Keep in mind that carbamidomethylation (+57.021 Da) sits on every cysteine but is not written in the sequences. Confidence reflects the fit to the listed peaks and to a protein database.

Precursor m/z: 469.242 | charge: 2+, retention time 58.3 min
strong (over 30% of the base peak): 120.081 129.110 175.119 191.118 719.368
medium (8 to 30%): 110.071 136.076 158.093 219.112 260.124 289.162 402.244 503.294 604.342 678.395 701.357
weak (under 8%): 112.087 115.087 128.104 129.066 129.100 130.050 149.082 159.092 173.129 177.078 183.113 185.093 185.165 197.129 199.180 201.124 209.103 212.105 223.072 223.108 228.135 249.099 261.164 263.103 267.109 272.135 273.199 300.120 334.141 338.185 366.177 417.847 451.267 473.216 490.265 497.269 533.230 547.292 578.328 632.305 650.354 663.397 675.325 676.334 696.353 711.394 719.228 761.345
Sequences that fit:
1) AFDTTLGGR (very strong, 99%)
Formula: C40H64N12O14
Share of listed intensity explained: 55%
Protein: Heat shock 70 kDa protein 4 (HSPA4, P34932)
Protein positions: 226-234
Termini: one end was not made by the enzyme
Order not fixed by the main ion series: A1-F2
Peaks accounted for:
  112.087 imm. R-NH3
  120.081 imm. F
  158.093 y1-NH3
  175.119 y1
  191.118 a2
  219.112 b2
  228.135 int LGG
  263.103 int FD
  272.135 y3-NH3
  289.162 y3
  334.141 b3
  402.244 y4
  503.294 y5
  604.342 y6
  701.357 y7-H2O
  719.368 y7

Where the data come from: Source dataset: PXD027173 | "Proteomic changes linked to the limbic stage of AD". The sample under study is from Homo sapiens. Sample details: material: brain tissue, entorhinal cortex; clinical group: Alzheimer's disease (Braak stage III-IV); extract: NAS-d3 chemical acetylation, unenriched peptides (global proteome and acetylome). The protease here was trypsin. Acquired on Q Exactive HF with HCD.